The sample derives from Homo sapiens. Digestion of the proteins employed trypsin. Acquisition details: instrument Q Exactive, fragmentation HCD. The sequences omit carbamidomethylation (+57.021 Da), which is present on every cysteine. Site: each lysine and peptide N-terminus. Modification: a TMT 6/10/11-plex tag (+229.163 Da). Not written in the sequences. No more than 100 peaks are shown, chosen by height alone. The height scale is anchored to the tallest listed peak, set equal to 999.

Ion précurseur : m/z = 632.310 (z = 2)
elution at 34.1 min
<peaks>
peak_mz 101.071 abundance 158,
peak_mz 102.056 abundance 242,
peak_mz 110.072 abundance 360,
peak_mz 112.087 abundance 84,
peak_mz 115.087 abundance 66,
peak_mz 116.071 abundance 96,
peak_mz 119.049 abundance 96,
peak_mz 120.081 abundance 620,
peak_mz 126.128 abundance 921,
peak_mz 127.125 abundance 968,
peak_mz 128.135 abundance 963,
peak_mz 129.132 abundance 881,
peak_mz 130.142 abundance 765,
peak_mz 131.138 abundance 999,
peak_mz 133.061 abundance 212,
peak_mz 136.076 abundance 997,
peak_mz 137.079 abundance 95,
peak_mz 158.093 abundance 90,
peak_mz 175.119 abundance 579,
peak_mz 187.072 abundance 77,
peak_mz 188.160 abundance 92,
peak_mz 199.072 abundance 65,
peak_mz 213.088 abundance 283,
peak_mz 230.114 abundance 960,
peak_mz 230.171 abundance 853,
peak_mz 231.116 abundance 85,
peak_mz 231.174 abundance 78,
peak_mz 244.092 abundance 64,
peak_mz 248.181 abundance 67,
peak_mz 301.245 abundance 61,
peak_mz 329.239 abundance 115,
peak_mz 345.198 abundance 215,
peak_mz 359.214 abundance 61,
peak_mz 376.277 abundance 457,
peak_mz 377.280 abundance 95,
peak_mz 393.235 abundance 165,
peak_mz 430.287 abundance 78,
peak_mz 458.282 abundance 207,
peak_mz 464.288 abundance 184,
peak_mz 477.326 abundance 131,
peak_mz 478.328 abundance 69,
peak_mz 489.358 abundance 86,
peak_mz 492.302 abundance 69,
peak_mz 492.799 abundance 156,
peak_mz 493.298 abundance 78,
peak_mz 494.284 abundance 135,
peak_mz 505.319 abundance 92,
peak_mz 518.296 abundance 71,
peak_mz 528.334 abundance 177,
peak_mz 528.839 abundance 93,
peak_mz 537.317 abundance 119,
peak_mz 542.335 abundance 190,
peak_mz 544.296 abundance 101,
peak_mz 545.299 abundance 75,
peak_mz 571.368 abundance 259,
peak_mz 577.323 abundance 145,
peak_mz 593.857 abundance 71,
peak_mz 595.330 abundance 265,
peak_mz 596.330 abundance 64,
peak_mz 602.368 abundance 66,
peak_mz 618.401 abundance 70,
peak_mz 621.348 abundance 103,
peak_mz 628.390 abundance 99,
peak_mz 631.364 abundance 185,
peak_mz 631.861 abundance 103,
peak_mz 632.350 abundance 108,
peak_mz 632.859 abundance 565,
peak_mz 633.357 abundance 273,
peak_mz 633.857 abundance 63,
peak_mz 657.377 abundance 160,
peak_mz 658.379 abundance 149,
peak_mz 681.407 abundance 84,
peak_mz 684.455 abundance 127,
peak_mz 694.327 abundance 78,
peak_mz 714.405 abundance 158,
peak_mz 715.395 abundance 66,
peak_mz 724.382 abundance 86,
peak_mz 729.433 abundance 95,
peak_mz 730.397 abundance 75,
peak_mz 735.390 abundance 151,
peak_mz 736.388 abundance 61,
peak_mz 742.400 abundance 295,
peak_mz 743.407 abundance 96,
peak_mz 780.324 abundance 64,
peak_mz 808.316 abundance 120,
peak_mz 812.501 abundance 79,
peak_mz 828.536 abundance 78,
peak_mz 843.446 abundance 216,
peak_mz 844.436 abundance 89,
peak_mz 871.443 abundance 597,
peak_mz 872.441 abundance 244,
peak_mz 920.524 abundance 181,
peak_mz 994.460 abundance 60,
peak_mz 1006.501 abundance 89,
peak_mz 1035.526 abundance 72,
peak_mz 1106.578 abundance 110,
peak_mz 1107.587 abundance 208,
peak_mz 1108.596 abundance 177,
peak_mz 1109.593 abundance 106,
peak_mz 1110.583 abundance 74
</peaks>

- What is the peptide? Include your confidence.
  YTTFEYPN [0.99]

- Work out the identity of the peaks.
  102.056 is imm(E); 120.081 is imm(F); 126.128 is tag reporter; 127.125 is tag reporter; 128.135 is tag reporter; 129.132 is tag reporter; 130.142 is tag reporter; 131.138 is tag reporter; 133.061 is y1; 136.076 is imm(Y); 137.079 is imm(Y) iso1; 213.088 is y2-NH3; 230.114 is y2; 230.171 is whole tag; 231.116 is y2 iso1; 231.174 is whole tag iso1; 393.235 is b1; 494.284 is b2; 577.323 is b3-H2O; 595.330 is b3; 596.330 is b3 iso1; 714.405 is a4; 742.400 is b4; 743.407 is b4 iso1; 843.446 is a5; 871.443 is b5; 872.441 is b5 iso1

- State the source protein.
  Beta-2-glycoprotein 1 (APOH, P02749), residues 97 to 104.

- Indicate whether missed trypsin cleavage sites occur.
  No.

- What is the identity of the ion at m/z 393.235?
  m/z 393.235: b1, the first residue (Y), charge 1+.

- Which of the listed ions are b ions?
  b1, b2, b3, b4 and b5.